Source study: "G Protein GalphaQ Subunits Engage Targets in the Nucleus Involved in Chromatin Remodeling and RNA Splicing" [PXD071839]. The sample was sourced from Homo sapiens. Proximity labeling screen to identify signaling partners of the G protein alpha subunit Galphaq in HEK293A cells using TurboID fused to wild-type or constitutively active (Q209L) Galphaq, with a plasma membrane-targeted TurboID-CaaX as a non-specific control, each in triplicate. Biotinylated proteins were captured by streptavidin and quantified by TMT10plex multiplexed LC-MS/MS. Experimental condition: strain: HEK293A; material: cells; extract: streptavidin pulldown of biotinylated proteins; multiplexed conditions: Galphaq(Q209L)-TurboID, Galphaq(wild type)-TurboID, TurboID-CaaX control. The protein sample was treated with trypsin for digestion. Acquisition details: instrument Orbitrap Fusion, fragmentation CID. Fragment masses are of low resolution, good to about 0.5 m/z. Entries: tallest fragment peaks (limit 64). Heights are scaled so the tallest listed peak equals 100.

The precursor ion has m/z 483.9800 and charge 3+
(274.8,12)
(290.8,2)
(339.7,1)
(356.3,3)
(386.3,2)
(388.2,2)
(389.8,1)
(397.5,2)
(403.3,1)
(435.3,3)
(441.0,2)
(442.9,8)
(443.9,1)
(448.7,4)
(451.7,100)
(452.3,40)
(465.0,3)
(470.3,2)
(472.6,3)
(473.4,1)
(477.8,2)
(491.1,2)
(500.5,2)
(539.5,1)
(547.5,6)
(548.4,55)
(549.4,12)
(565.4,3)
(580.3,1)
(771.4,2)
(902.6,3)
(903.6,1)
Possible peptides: {"[+304.2071]-LELLEPK[+304.2071]": 0.60, "[+304.2071]-IEIPLEK[+304.2071]": 0.05}
More than one sequence is compatible with the scan.
Observed mass: 1448.918 Da
Matched peaks (first sequence):
m/z 451.7: b5 2+
m/z 548.4: y2
m/z 274.8: y2 2+
m/z 549.4: y2 isotope
m/z 442.9: b5-H2O 2+
m/z 547.5: b2
m/z 902.6: b5